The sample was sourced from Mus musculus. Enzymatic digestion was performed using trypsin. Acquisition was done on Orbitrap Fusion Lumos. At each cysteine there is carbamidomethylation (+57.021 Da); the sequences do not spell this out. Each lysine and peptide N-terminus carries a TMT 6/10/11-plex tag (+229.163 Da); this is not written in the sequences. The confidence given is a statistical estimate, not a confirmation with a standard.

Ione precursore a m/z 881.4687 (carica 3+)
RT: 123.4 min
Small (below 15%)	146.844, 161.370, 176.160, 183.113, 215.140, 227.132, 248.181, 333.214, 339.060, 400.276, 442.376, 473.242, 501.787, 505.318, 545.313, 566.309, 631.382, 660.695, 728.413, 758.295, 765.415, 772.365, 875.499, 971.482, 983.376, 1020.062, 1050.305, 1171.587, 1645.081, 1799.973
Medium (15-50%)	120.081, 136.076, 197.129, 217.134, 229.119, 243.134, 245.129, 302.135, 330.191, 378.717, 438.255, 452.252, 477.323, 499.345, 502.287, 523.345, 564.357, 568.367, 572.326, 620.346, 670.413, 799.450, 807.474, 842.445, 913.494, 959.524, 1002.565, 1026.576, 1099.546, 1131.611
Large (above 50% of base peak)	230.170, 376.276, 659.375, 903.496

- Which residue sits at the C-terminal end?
  The residue is lysine (K).

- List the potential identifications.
  GIVCPFVEIEVAGAEYDSTK
Chance of being right: 99%

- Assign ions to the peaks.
  imm F = 120.08, imm Y = 136.08, cleaved tag = 230.17, y1 = 376.28, b2 = 400.28, int. PFVE = 473.24, y2 = 477.32, b3 = 499.35, y3 = 564.36, a4 = 631.38, b4 = 659.38, y5 = 842.45, a6 = 875.50, b6 = 903.50, y6 = 971.48, b7 = 1002.57, y8 = 1099.55, b8 = 1131.61

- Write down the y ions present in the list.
  y1, y2, y3, y5, y6 and y8.